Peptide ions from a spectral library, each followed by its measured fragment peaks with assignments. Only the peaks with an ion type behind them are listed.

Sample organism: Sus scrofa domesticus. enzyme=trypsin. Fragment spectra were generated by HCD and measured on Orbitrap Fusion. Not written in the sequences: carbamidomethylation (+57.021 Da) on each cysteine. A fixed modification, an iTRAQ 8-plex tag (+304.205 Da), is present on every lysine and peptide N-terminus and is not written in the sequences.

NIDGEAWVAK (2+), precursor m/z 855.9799
```
451.314 [999] "y_1"
419.249 [528] "b_1"
647.363 [370] "b_3"
904.463 [353] "b_6"
522.350 [328] "y_2"
833.430 [266] "b_5"
1090.548 [234] "b_7"
532.336 [226] "b_2"
847.467 [150] "p-NH3++"
1189.617 [133] "b_8"
159.091 [132] "immonium W"
```
ID confidence: 99%

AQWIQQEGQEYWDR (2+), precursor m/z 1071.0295
```
376.246 [999] "b_1"
175.119 [981] "y_1"
504.306 [776] "b_2"
690.393 [416] "b_3"
136.075 [369] "immonium Y"
953.414 [357] "y_7"
662.395 [272] "a_3"
1338.577 [271] "y_10"
159.091 [253] "immonium W"
639.290 [253] "y_4"
803.466 [202] "b_4"
931.524 [177] "b_5"
476.313 [175] "a_2"
1451.637 [162] "y_11"
1082.454 [127] "y_8"
1637.737 [122] "y_12"
```
ID confidence: 90%

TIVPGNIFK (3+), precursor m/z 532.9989
```
451.313 [999] "y_1"
618.409 [775] "b_3"
519.339 [712] "b_2"
598.382 [702] "y_2"
269.125 [487] "internal PGN"
406.255 [442] "b_1"
305.207 [301] "tag ion"
501.330 [251] "b_2-H2O"
886.524 [232] "b_6"
590.418 [125] "a_3"
491.350 [101] "a_2"
772.486 [69] "b_5"
```
ID confidence: 99%

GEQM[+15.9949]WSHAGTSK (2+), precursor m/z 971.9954
```
939.996 [999] "p-CH4SO++"
619.331 [479] "b_3"
491.271 [461] "b_2"
696.415 [389] "y_4"
767.459 [357] "y_5"
702.368 [348] "b_4-CH4SO"
362.229 [278] "b_1"
451.313 [274] "y_1"
904.514 [262] "y_6"
991.542 [262] "y_7"
1112.538 [247] "b_7-CH4SO"
888.447 [175] "b_5-CH4SO"
538.348 [174] "y_2"
463.276 [150] "a_2"
1177.607 [134] "y_8"
591.333 [133] "a_3"
766.358 [125] "b_4"
110.071 [122] "immonium H"
639.389 [115] "y_3"
1260.648 [91] "y_9-CH4SO"
1039.474 [81] "b_6"
924.453 [67] "a_5"
1240.594 [66] "b_9-CH4SO"
952.447 [60] "b_5"
```
ID confidence: 99%